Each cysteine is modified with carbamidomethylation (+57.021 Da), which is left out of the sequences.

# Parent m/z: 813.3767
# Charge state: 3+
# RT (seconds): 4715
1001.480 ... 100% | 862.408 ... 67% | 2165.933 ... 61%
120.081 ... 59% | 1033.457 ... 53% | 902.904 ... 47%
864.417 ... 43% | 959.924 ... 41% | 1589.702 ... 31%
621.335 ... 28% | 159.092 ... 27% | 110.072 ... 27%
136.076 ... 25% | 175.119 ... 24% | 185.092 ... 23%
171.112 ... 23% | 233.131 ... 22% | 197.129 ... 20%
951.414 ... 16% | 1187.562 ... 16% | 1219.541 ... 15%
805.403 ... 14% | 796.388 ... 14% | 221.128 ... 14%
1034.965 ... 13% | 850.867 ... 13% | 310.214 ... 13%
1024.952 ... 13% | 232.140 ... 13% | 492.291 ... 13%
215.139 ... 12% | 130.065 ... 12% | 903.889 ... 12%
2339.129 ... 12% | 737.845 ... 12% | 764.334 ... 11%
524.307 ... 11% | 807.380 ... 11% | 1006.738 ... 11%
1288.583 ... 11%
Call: IGTTFNSQDWTWHQDEIFGR 99%
Mods: none; Calculated mass: 2437.1087 Da; Share of listed intensity explained: 61%; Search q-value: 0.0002; Protein's organism: Drosophila melanogaster
Interpreted peaks: 110.07 H immonium | 120.08 F immonium | 159.09 W immonium | 171.11 b(2) | 175.12 y(1) | 232.14 y(2) | 492.29 y(4) | 621.34 y(5) | 737.85 y(11)^2 | 807.38 p-H2O^3 | 850.87 y(13)-NH3^2 | 864.42 y(7) | 902.90 y(14)^2 | 951.41 y(15)-NH3^2 | 959.92 y(15)^2 | 1001.48 y(8) | 1024.95 y(16)-NH3^2 | 1033.46 y(16)^2 | 1187.56 y(9) | 1589.70 y(12)

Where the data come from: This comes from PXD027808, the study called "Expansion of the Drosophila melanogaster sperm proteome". Sample: Drosophila melanogaster. Sample details: strain: w1118; material: sperm from seminal vesicles; time: 7 days old; medium: cornmeal medium. The proteins were cleaved with trypsin. The peptides were measured on Q Exactive.